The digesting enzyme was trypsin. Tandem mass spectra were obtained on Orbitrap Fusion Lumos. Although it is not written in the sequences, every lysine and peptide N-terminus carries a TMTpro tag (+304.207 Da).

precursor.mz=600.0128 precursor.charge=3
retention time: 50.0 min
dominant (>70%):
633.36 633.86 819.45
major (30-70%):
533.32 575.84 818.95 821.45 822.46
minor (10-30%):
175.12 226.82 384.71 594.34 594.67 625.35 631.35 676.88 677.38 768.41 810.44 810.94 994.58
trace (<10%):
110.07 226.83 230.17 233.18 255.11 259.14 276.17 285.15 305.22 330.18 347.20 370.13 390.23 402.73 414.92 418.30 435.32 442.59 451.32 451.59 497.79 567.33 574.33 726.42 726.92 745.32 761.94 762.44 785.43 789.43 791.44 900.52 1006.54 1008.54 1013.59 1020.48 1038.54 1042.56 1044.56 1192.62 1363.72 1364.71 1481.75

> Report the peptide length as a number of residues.
Its length is 13 residues.

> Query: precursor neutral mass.
Neutral mass = 3 × (m/z − 1.00728) = 1797.017 Da.

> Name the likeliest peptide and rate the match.
IDDRLIHGQVATR [almost certain]

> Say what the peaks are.
Imm-H: 110.07
y1: 175.12
y2-17: 259.14
y2: 276.17
internal-GQV: 285.15
intact tag: 305.22
y3-17: 330.18
y3: 347.20
y7^2+: 384.71
b4^2+: 402.73
b1: 418.30
y9^2+: 497.79
b2: 533.32
y10-17^2+: 567.33
y5: 574.33
y10^2+: 575.84
p-17^3+: 594.34
p-17^3+ iso1: 594.67
y6: 631.35
y11^2+: 633.36
y11^2+ iso1: 633.86
b9^2+: 676.88
b9^2+ iso1: 677.38
b10^2+: 726.42
b10^2+ iso1: 726.92
b11^2+: 761.94
y7: 768.41
b5-17: 900.52
y9: 994.58
b6-17: 1013.59
y12-17: 1363.72
y12-17 iso1: 1364.71

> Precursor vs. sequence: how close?
From the calculated m/z, 600.0133, an error of -0.9 ppm follows.

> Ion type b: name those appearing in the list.
b1, b2, b4, b9, b10 and b11.

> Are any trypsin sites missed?
missed=1; after R4.

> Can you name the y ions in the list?
y1, y2, y3, y5, y6, y7, y9, y10 and y11.